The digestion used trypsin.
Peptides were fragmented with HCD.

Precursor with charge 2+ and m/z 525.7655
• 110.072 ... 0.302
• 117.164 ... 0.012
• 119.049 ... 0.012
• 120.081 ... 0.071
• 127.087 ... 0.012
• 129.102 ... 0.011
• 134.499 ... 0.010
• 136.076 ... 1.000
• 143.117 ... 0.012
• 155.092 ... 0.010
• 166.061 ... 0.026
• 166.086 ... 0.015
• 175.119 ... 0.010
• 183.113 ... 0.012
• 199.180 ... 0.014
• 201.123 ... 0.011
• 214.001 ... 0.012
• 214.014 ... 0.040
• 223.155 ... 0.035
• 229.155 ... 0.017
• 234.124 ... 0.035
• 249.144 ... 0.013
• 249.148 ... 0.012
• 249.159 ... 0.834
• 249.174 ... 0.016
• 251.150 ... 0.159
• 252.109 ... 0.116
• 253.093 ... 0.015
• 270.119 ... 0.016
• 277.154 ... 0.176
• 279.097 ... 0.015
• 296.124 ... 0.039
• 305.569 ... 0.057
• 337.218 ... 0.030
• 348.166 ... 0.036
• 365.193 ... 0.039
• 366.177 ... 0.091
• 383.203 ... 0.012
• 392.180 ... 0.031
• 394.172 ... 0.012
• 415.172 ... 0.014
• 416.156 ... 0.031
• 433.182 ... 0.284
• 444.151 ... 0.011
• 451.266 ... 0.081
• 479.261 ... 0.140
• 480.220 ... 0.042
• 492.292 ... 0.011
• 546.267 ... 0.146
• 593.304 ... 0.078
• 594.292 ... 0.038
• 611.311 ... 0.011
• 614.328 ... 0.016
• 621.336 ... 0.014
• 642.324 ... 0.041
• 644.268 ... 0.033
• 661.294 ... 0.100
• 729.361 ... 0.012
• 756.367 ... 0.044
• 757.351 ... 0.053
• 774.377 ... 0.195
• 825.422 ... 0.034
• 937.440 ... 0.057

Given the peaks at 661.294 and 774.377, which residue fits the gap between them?
The gap equals 113.083 and corresponds to leucine or isoleucine (L/I), which has a residue mass of 113.084.

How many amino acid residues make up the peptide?
8 amino acid residues.

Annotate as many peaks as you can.
110.072 immonium H
136.076 immonium Y
223.155 internal-IH-CO
249.159 a2+
251.150 internal-IH
252.109 internal-HN
277.154 b2+
279.097 y2-NH3+
296.124 y2+
365.193 internal-IHN
366.177 internal-DIH
392.180 internal-YLD
415.172 y3-H2O+
416.156 y3-NH3+
433.182 y3+
479.261 internal-LDIH
480.220 internal-DIHN
546.267 y4+
644.268 y5-NH3+
661.294 y5+
756.367 y6-H2O+
757.351 y6-NH3+
774.377 y6+
937.440 y7+

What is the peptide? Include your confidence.
#1 LYLDIHNY | very high

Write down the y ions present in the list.
y2, y3, y4, y5, y6 and y7.

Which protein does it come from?
4Cytl1 protein (Cytl1, Q0VG51), residues 65 to 72.